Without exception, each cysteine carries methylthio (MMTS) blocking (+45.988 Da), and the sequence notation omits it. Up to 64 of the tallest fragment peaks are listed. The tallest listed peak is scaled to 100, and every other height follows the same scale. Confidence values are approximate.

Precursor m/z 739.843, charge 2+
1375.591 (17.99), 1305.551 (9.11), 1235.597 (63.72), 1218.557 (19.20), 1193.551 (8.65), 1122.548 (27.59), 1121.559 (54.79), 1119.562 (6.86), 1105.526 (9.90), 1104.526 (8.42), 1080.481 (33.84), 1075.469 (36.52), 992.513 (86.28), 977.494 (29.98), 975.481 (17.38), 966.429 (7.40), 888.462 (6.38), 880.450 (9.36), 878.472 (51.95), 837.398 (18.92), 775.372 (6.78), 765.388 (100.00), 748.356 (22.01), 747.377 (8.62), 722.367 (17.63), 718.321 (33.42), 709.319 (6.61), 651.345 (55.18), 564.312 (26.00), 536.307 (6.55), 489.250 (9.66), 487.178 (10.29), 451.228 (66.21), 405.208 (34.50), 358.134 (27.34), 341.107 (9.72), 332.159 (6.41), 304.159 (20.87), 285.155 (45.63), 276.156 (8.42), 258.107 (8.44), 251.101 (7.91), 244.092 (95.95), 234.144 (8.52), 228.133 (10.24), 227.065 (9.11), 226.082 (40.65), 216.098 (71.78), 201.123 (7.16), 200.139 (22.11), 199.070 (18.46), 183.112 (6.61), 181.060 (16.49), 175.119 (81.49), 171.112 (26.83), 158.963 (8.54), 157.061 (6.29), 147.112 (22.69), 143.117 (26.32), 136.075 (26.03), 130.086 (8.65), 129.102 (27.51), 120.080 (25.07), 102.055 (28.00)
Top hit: NENENLNSIFER
Reliability: probable, 90%
Modifications: none; Calculated monoisotopic mass: 1477.6797 Da; Backbone bonds with an ion: 10 of 11; From protein: SWI5-dependent HO expression protein 3 (SHE3, P38272); Protein's organism: Saccharomyces cerevisiae; Order not shown by the fragments: N1-E2
Fragment matches:
- imm(E), 102.06
- imm(F), 120.08
- y1+, 175.12
- internal-SI-H2O, 183.11
- internal-NL-CO, 200.14
- internal-SI, 201.12
- a2+, 216.10
- b2-H2O+, 226.08
- b2-NH3+, 227.07
- internal-NL, 228.13
- b2+, 244.09
- y2+, 304.16
- b3-NH3+, 341.11
- b3+, 358.13
- y3+, 451.23
- b4+, 487.18
- y4+, 564.31
- y5+, 651.35
- y6-H2O+, 747.38
- y6-NH3+, 748.36
- y6+, 765.39
- y7+, 878.47
- y8-NH3+, 975.48
- y8+, 992.51
- y9-NH3+, 1104.53
- y9-NH3+ M+1, 1105.53
- y9+, 1121.56
- y10+, 1235.60

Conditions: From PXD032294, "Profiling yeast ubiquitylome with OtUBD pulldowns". The sample originates from Saccharomyces cerevisiae. The sample: material: whole cell lysate, affinity pulldown eluate; medium: YPD; time: mid-exponential phase. Protein digestion was performed with trypsin. Which instrument? Q Exactive.